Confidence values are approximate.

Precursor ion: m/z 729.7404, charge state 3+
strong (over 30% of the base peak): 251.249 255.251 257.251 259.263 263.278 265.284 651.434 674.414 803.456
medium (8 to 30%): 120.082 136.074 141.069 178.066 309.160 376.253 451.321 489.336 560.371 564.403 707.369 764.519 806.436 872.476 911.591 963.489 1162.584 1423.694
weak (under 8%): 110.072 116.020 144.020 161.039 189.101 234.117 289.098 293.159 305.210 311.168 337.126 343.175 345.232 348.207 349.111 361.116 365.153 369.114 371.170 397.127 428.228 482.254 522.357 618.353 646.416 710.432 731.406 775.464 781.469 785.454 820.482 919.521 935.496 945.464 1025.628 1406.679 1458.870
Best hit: [TMTpro]-AIANEC[Carbamidomethyl]QANFISIK[TMTpro], 99%
Formula: C84[13C]14H161N21[15N]4O28S | Monoisotopic mass: 2186.2015 Da | Precursor mass error: -1.0 ppm | Backbone bonds with an ion: 12 of 13 | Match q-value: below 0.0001 | Neutral mass: 2186.199 Da | Order not shown by the fragments: Q7-A8
Fragment assignments:
ion	m/z
imm. F	120.082
b(1)	376.253
y(1)	451.321
b(2)	489.336
b(3)	560.371
y(2)	564.403
a(4)	646.416
y(3)	651.434
b(4)	674.414
y(4)	764.519
a(5)	775.464
b(5)-H2O	785.454
b(5)	803.456
y(5)	911.591
a(6)	935.496
b(6)	963.489
y(6)	1025.628
b(8)	1162.584
b(10)-NH3	1406.679
b(10)	1423.694

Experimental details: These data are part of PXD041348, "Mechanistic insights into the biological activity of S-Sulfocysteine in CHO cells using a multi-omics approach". The origin of the sample is Cricetulus griseus. Sample details: run type: fraction series; strain: CHO-K1 GS; material: cells; extract: tryptic peptides, high pH reversed-phase fraction; fraction: fraction 3. Proteins were subjected to digestion with trypsin. Instrument used: timsTOF Pro.